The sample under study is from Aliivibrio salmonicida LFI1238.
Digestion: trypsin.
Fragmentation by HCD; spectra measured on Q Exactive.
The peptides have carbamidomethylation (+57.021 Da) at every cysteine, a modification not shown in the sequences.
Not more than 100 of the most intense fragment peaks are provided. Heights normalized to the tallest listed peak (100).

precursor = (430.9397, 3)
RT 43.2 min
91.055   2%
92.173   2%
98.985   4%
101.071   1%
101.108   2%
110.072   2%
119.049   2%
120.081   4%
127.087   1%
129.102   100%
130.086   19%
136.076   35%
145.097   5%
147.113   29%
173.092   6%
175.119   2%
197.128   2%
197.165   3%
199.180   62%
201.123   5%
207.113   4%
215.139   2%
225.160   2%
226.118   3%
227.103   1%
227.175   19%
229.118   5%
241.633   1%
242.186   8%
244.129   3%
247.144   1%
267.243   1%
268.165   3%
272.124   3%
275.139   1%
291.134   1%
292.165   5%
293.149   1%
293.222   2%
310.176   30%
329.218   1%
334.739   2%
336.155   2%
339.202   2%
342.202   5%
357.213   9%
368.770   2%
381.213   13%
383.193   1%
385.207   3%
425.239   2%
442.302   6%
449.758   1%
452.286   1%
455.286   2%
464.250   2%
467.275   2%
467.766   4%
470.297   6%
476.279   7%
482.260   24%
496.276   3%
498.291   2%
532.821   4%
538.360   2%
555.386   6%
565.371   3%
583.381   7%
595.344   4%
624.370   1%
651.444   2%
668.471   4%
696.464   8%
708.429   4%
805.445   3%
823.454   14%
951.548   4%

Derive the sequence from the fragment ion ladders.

Taking the precursor at m/z 430.9397 with its charge of 3+, we get a neutral mass of 1289.797 Da.

Take water plus a proton (19.018) as the start and read the y series from the C-terminus:
y1 147.113: +128.095 = K
y2 310.176: +163.063 = Y
y3 381.213: +71.037 = A
y4 482.260: +101.047 = T
y5 595.344: +113.084 = L/I
y6 708.429: +113.085 = L/I
y7 823.454: +115.025 = D
y8 951.548: +128.094 = K
Step from the final y ion to the whole peptide (MH+): 339.26 = an open gap

b ions read from the N-terminal end; the starting point is a proton (1.007):
b2 227.175: +226.168 = tentatively L/I + L/I
b? 583.381: +356.206 = an open gap
b? 696.464: +113.083 = L/I

b 227.175 plus y 951.548 differs from the neutral mass plus two protons by 113.09 = L/I

So far the sequence reads <226.168>LKDLLTAYK, with masses in place of the unread parts. Each L may be isoleucine.

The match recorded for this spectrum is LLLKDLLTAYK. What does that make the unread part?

The gap of 226.168 is LL, calculated 226.168.
Total: 1289.796 Da calculated, 1289.797 Da from the precursor.

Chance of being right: 0.99
Marked peaks: y1-H2O at 129.10 | a2 at 199.18 | imm(Y) at 136.08 | y2 at 310.18 | y1 at 147.11 | y4 at 482.26 | y1-NH3 at 130.09 | b2 at 227.18 | y7 at 823.45 | y3 at 381.21 | int. LKD at 357.21 | b6 at 696.46 | int. LK at 242.19 | y8^2+ at 476.28 | b5 at 583.38 | int. LLKD at 470.30 | int. TA at 173.09 | a5 at 555.39 | int. DL-CO at 201.12 | int. DL at 229.12 | int. TA-CO at 145.10 | int. DLL at 342.20 | y2-H2O at 292.17 | y8-NH3^2+ at 467.77 | y5 at 595.34 | y6 at 708.43 | y9^2+ at 532.82 | y8 at 951.55 | a6 at 668.47 | y7-H2O at 805.45 | b5-H2O at 565.37 | int. KD at 244.13 | imm(K) at 101.11 | int. LT-H2O at 197.13 | y8-H2O^2+ at 467.28 | int. LT at 215.14 | y4-H2O at 464.25 | int. TAY at 336.16 | y2-NH3 at 293.15 | y4^2+ at 241.63